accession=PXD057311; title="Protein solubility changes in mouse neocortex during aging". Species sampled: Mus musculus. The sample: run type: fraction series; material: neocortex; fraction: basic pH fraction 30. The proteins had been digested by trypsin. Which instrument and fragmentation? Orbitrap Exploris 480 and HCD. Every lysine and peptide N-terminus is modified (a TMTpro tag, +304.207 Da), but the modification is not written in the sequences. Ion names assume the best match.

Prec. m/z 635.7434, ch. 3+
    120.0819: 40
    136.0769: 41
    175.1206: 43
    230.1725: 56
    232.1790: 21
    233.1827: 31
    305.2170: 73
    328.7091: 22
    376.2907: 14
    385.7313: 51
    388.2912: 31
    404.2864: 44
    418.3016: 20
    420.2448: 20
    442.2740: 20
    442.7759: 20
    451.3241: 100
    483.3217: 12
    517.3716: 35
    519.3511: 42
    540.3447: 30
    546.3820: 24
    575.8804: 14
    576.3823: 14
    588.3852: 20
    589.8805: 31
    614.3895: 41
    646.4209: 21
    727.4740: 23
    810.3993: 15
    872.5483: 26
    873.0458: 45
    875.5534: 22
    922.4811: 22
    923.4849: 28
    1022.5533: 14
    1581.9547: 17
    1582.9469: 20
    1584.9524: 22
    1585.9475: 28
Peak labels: Y immonium 136.0769 | cleaved tag 305.2170 | b1 420.2448 | y1 451.3241 | b3^2+ 483.3217 | b4^2+ 540.3447 | b5^2+ 589.8805 | y2 614.3895 | b6^2+ 646.4209 | y3 727.4740
Peptide call: DKLNVLYK (firm, 99%)
Elemental formula: C70[13C]21H152N14[15N]6O22 | Precursor mass error: +8.8 ppm | Matched intensity: 32% | Cleavages seen: 6 of 7 | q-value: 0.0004 | Protein match: Centrosomal protein of 135 kDa (Cep135, Q6P5D4) | Location: 534-541 | Observed mass: 1904.208 Da | Order not shown by the fragments: K2-L3